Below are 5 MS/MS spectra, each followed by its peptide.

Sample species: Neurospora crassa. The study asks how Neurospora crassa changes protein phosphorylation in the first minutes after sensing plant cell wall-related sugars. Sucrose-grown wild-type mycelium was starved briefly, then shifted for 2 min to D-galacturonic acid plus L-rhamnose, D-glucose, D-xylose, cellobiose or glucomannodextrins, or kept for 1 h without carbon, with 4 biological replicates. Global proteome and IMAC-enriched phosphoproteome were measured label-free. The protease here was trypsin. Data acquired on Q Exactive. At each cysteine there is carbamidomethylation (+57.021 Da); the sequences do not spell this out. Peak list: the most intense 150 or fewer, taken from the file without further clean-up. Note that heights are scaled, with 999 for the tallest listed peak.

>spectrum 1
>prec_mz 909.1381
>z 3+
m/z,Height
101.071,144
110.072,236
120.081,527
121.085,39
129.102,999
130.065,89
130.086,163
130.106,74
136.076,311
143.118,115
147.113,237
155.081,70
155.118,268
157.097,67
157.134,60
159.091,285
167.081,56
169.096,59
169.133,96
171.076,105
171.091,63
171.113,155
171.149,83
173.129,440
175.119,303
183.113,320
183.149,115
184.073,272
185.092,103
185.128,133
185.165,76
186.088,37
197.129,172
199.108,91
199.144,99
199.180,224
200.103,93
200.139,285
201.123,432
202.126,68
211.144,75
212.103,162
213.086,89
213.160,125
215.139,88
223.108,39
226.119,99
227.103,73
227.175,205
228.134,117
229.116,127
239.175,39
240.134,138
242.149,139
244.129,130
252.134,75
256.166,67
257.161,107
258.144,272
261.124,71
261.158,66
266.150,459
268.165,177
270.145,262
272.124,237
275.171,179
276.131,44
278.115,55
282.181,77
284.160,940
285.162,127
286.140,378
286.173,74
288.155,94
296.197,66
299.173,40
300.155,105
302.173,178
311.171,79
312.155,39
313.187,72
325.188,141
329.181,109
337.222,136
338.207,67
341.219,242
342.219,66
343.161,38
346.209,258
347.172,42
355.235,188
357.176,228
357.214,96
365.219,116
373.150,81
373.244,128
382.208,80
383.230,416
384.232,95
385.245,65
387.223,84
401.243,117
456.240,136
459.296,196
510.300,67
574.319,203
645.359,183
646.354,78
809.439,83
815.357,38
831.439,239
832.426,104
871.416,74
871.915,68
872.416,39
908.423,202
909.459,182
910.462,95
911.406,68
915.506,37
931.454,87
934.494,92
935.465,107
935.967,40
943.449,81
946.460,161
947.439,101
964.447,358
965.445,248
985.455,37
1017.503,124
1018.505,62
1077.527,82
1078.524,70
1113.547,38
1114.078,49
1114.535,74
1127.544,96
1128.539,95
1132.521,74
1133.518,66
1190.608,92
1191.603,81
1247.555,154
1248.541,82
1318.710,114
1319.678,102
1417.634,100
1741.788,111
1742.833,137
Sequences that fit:
- LSTVVGDLAKPNLGIDDADWADLAQK, probability 99%
Explained peaks:
- y1-H2O, 129.102
- b3-H2O, 284.160
- a2, 173.129
- b2, 201.123
- b4-H2O, 383.230
- internal GDL, 286.140
- b2-H2O, 183.113
- imm W, 159.091
- y2-NH3, 258.144
- internal STV-H2O, 270.145
- y3, 346.209
- y7, 831.439
- y1, 147.113
- internal VGD, 272.124
- internal GDLA, 357.176
- y5, 574.319
- y4, 459.296
- y6, 645.359
- y2, 275.171
- b3, 302.173
- y1-NH3, 130.086
- y8, 946.460
- y11, 1247.555
- imm Q, 101.071
- internal PNL, 325.188
- a4, 373.244
- b3-H2O M+1, 285.162
- y9, 1017.503
- b4, 401.243
- y3-NH3, 329.181
- y2-H2O, 257.161
- y17++, 935.465
- internal DLA, 300.155
- internal TVVG, 357.214
- b4-H2O M+1, 384.232
- internal STV, 288.155
- b23++, 1190.608
- internal STVV, 387.223
- internal ADW, 373.150
- internal PNLG, 382.208
- y1-H2O M+1, 130.106
- y16++, 871.416
- y10, 1132.521
- y10-H2O, 1114.535
- internal LAQ, 313.187
- y16++ M+1, 871.915
- b2 M+1, 202.126
- internal VVG, 256.166
- y10 M+1, 1133.518
- y9 M+1, 1018.505
- y17++ M+1, 935.967
- y16++ M+2, 872.416
- y21++, 1113.547

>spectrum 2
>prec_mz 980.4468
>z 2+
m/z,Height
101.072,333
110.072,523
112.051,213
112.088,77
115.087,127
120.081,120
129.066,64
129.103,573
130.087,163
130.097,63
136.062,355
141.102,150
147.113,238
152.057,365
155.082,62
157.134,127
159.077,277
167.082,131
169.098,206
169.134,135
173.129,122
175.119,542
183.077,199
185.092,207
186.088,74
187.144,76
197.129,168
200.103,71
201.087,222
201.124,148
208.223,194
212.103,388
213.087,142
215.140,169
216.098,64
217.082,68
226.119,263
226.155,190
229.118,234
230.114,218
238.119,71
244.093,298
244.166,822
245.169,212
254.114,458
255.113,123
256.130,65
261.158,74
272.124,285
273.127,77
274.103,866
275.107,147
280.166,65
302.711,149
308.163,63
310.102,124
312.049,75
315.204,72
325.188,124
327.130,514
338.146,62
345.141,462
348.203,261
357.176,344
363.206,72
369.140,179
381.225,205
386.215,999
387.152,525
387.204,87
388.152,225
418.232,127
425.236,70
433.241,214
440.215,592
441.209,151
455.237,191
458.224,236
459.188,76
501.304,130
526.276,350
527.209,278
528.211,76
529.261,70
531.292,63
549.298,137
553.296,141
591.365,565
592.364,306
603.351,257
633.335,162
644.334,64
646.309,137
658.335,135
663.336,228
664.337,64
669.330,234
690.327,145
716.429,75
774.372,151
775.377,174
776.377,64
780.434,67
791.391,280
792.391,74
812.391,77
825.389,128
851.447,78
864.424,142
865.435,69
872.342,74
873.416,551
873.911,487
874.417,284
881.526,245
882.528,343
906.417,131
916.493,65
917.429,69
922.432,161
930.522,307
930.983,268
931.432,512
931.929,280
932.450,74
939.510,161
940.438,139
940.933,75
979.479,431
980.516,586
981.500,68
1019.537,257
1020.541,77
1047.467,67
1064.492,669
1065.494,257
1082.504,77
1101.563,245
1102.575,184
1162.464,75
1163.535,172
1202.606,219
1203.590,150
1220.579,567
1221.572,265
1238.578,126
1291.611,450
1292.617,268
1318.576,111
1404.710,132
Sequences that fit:
- IDQTLAGVGTDQHAS[+79.9663]PNR, probability 99%
Explained peaks:
- y3, 386.215
- internal GTD, 274.103
- y10-H3PO4, 1064.492
- b4-H2O, 440.215
- y12-H3PO4, 1220.579
- y1, 175.119
- imm H, 110.072
- internal DQT-H2O, 327.130
- internal DQT, 345.141
- y13-H3PO4, 1291.611
- y5-H3PO4, 526.276
- b3, 357.176
- imm Q, 101.072
- y7-H3PO4, 791.391
- y13-H3PO4 M+1, 1292.617
- y12-H3PO4 M+1, 1221.572
- y10-H3PO4 M+1, 1065.494
- b4, 458.224
- b2, 229.118
- y6-H3PO4, 663.336
- y4-H3PO4, 455.237
- a2, 201.124
- internal GTD M+1, 275.107
- b5-H2O, 553.296
- y13-H3PO4++, 646.309
- y14-H3PO4, 1404.710
- y8-H3PO4, 906.417
- imm R-NH3, 112.088
- y10, 1162.464
- y7-H3PO4 M+1, 792.391
- y7-NH3, 872.342
- y6-H3PO4 M+1, 664.337

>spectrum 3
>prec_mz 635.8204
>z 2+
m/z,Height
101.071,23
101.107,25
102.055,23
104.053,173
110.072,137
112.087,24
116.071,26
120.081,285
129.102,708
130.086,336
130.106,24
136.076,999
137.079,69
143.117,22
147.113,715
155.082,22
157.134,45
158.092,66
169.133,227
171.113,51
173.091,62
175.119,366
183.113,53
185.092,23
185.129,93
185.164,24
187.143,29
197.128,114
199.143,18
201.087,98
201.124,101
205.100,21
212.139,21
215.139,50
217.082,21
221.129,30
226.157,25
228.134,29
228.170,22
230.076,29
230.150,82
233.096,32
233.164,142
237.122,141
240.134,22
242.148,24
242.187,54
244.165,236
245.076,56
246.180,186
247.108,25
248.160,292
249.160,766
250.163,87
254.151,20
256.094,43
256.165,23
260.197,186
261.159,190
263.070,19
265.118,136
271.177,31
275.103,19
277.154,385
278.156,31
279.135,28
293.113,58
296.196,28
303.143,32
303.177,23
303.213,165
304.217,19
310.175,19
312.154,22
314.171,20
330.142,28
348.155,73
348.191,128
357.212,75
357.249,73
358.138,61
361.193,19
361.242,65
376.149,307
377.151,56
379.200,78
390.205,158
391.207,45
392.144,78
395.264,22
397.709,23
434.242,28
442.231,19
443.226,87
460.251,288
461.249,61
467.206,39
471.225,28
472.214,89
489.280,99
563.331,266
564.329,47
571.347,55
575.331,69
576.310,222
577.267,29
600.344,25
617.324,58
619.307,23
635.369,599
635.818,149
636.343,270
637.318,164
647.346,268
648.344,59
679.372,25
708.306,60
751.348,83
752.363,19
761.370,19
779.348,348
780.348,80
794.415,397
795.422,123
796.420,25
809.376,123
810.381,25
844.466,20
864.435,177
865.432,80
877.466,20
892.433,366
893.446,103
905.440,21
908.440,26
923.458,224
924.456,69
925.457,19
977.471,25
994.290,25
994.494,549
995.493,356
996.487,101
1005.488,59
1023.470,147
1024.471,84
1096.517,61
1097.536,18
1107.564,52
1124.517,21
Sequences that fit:
- YRQEMALMTK, probability 95%
Explained peaks:
- imm Y, 136.076
- y1, 147.113
- y1-H2O, 129.102
- b7, 892.433
- b6, 779.348
- y1-NH3, 130.086
- y2, 248.160
- a7, 864.435
- imm M, 104.053
- p++, 635.818
- b8, 1023.470
- b8 M+1, 1024.471
- y2-H2O, 230.150
- b6 M+1, 780.348
- a7 M+1, 865.432
- y3, 379.200
- imm Y M+1, 137.079
- b5, 708.306
- y9, 1107.564
- b2-NH3, 303.143
- b4, 577.267
- imm K, 101.107
- y1-H2O M+1, 130.106
- imm R-NH3, 112.087
- imm Q, 101.071
- imm E, 102.055
- b9, 1124.517
- y3-H2O, 361.193
Probable co-eluting peptide: YLAEFASGEKR (2+, m/z 635.82): y1 175.119, b2 277.154, y2 303.213, b3 348.191, y4 489.280, y5 576.310, y6 647.346, y7 794.415, y8 923.458, y9 994.494

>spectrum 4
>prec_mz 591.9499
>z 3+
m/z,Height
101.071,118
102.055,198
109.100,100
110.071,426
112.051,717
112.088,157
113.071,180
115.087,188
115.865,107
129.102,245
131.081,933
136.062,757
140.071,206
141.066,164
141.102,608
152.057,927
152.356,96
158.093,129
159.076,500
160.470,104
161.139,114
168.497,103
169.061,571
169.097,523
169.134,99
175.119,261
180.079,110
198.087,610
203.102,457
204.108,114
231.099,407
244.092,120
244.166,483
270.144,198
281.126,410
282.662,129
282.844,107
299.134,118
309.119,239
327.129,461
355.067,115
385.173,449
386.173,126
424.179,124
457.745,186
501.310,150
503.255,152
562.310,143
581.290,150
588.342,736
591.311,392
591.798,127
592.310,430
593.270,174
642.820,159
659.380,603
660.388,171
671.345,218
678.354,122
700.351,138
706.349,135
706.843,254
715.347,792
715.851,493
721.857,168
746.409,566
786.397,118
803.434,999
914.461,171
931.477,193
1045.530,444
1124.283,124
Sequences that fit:
- EGGTPATDNQGSASTRPK, probability 99%
Explained peaks:
- y8, 803.434
- y14++, 715.347
- y5, 588.342
- y6, 659.380
- b2-H2O, 169.061
- y7, 746.409
- a2, 159.076
- y14++ M+1, 715.851
- y2, 244.166
- b4-H2O, 327.129
- y10, 1045.530
- y14-NH3++, 706.843
- y1-H2O, 129.102
- internal TPA, 270.144
- a1, 102.055
- y9, 931.477
- y9-NH3, 914.461
- y6 M+1, 660.388
- y4, 501.310
- y14-H2O++, 706.349
- b5-H2O, 424.179
- b3, 244.092
- imm Q, 101.071
- y8-NH3, 786.397

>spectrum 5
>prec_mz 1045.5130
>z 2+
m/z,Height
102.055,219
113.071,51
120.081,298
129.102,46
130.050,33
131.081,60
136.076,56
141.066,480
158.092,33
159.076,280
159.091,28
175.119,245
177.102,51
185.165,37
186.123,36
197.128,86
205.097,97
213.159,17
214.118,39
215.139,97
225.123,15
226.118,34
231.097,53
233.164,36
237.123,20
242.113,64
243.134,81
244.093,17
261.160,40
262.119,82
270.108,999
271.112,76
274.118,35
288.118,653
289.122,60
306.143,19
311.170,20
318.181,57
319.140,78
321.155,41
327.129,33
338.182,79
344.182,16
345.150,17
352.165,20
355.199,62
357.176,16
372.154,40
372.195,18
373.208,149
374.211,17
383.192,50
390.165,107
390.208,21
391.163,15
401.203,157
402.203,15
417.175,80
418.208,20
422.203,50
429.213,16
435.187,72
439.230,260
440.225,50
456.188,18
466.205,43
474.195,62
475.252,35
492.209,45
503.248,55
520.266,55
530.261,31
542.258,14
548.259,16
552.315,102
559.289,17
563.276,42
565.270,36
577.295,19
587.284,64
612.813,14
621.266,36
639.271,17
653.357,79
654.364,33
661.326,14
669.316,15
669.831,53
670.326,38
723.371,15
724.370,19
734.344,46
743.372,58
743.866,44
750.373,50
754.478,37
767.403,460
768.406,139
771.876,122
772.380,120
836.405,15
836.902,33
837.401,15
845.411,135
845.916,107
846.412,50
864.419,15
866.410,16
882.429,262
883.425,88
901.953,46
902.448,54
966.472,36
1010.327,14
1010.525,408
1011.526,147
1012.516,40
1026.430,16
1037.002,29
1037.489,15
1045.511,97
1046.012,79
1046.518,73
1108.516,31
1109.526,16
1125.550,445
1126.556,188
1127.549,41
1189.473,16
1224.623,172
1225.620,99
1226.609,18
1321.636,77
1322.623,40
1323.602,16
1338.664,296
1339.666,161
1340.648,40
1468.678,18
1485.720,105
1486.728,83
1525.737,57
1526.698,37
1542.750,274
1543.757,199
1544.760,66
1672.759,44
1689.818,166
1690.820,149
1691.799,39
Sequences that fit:
- GTEIFGFNVDKDNTITYR, probability 99%
Explained peaks:
- b3-H2O, 270.108
- b3, 288.118
- b2-H2O, 141.066
- y6, 767.403
- y9, 1125.550
- y8, 1010.525
- imm F, 120.081
- y11, 1338.664
- b2, 159.076
- y13, 1542.750
- y7, 882.429
- y3, 439.230
- y1, 175.119
- imm E, 102.055
- y13 M+1, 1543.757
- y9 M+1, 1126.556
- y10, 1224.623
- y14, 1689.818
- y11 M+1, 1339.666
- b4, 401.203
- a4, 373.208
- y14 M+1, 1690.820
- y8 M+1, 1011.526
- y6 M+1, 768.406
- y14++, 845.411
- y13++, 771.876
- y13++ M+1, 772.380
- y14++ M+1, 845.916
- y12, 1485.720
- y4, 552.315
- y10 M+1, 1225.620
- internal TI, 215.139
- p++, 1045.511
- internal FG, 205.097
- y7 M+1, 883.425
- internal TI-H2O, 197.128
- y12 M+1, 1486.728
- internal FN, 262.119
- internal EI, 243.134
- y5, 653.357
- p++ M+1, 1046.012
- y2, 338.182
- internal GFN, 319.140
- y11-NH3, 1321.636
- b3-H2O M+1, 271.112
- p++ M+2, 1046.518
- y13 M+2, 1544.760
- b6-H2O, 587.284
- a2, 131.081
- b3 M+1, 289.122
- y12++, 743.372
- y13-NH3, 1525.737
- internal IFG, 318.181
- imm Y, 136.076
- y15++ M+1, 902.448
- internal TE, 231.097
- y11++, 669.831
- internal FG-CO, 177.102
- y3-NH3, 422.203
- y14++ M+2, 846.412
- y6-NH3, 750.373
- b4-H2O, 383.192
- b7-H2O, 734.344
- y15++, 901.953
- internal FGFN, 466.205
- y9++, 563.276
- y2-NH3, 321.155
- internal IF, 261.160
- internal NV, 214.118
- internal NV-CO, 186.123
- internal IF-CO, 233.164
- y16++, 966.472
- y5 M+1, 654.364
- y1-NH3, 158.092
- y14-NH3++, 836.902
- y9-NH3, 1108.516
- b5-H2O, 530.261
- p-NH3++, 1037.002
- internal FGF, 352.165
- internal GFNV, 418.208
- a4 M+1, 374.211
- internal TEI, 344.182
- b8, 866.410
- y9-NH3 M+1, 1109.526
- b12, 1323.602
- b4 M+1, 402.203
- y7-H2O, 864.419
- internal EI-H2O, 225.123
- y14-NH3++ M+1, 837.401
- y14-H2O++, 836.405
- y11-NH3++, 661.326
- y10++, 612.813